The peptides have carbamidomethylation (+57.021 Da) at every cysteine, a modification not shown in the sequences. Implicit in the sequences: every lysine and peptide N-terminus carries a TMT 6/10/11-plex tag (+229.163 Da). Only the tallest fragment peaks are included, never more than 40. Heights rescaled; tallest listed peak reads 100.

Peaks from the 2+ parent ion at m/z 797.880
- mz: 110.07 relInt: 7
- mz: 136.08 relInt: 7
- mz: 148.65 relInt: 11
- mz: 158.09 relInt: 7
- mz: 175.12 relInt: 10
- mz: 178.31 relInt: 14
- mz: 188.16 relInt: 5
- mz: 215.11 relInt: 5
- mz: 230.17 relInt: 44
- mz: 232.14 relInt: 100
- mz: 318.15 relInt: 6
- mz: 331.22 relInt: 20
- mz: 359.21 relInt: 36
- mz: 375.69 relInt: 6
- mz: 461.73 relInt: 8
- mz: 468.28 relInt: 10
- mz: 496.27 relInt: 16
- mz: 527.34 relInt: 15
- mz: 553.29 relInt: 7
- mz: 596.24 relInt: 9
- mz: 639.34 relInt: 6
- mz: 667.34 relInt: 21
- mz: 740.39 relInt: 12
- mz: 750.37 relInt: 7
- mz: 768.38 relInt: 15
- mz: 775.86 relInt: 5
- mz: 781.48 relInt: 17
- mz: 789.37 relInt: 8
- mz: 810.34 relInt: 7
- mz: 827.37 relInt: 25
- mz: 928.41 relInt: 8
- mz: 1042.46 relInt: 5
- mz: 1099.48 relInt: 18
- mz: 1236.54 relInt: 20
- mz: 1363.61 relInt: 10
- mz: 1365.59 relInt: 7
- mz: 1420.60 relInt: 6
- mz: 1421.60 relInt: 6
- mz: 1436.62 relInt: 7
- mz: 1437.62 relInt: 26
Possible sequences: {"EHGNTPGYYDGR": "very strong, 99%"}
Mods: only the fixed ones | Elemental formula: C66[13C]4H100N19[15N]O23 | Intensity explained: 78% | Backbone bonds with an ion: 8 of 11 | Precursor neutral mass: 1593.745 Da | Stretches of unproven order: P6-G7, Y8-D10
Peak identities:
- mz: 110.07 relInt: 7 assignment: Imm-H
- mz: 136.08 relInt: 7 assignment: Imm-Y
- mz: 148.65 relInt: 11 assignment: ?
- mz: 158.09 relInt: 7 assignment: y1-NH3+
- mz: 175.12 relInt: 10 assignment: y1+
- mz: 178.31 relInt: 14 assignment: ?
- mz: 188.16 relInt: 5 assignment: ?
- mz: 215.11 relInt: 5 assignment: y2-NH3+
- mz: 230.17 relInt: 44 assignment: cleaved tag
- mz: 232.14 relInt: 100 assignment: y2+
- mz: 318.15 relInt: 6 assignment: internal PGY
- mz: 331.22 relInt: 20 assignment: a1+
- mz: 359.21 relInt: 36 assignment: b1+
- mz: 375.69 relInt: 6 assignment: ?
- mz: 461.73 relInt: 8 assignment: b7++
- mz: 468.28 relInt: 10 assignment: a2+
- mz: 496.27 relInt: 16 assignment: b2+
- mz: 527.34 relInt: 15 assignment: ?
- mz: 553.29 relInt: 7 assignment: b3+
- mz: 596.24 relInt: 9 assignment: internal PGYYD
- mz: 639.34 relInt: 6 assignment: a4+
- mz: 667.34 relInt: 21 assignment: b4+
- mz: 740.39 relInt: 12 assignment: a5+
- mz: 750.37 relInt: 7 assignment: b5-H2O+
- mz: 768.38 relInt: 15 assignment: b5+
- mz: 775.86 relInt: 5 assignment: ?
- mz: 781.48 relInt: 17 assignment: ?
- mz: 789.37 relInt: 8 assignment: precursor-NH3++
- mz: 810.34 relInt: 7 assignment: y7-NH3+
- mz: 827.37 relInt: 25 assignment: y7+
- mz: 928.41 relInt: 8 assignment: y8+
- mz: 1042.46 relInt: 5 assignment: y9+
- mz: 1099.48 relInt: 18 assignment: y10+
- mz: 1236.54 relInt: 20 assignment: y11+
- mz: 1363.61 relInt: 10 assignment: b10+
- mz: 1365.59 relInt: 7 assignment: ?
- mz: 1420.60 relInt: 6 assignment: ?
- mz: 1421.60 relInt: 6 assignment: ?
- mz: 1436.62 relInt: 7 assignment: ?
- mz: 1437.62 relInt: 26 assignment: ?

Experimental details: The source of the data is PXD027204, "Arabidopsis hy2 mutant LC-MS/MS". The sample was sourced from Arabidopsis thaliana. Sample details: strain: Col-4; material: seedlings; genotype: wild type; medium: half-strength Murashige and Skoog, 1% sucrose, agar; fraction: 5. Digestion enzyme: trypsin. Instrument: Orbitrap Fusion Lumos, HCD.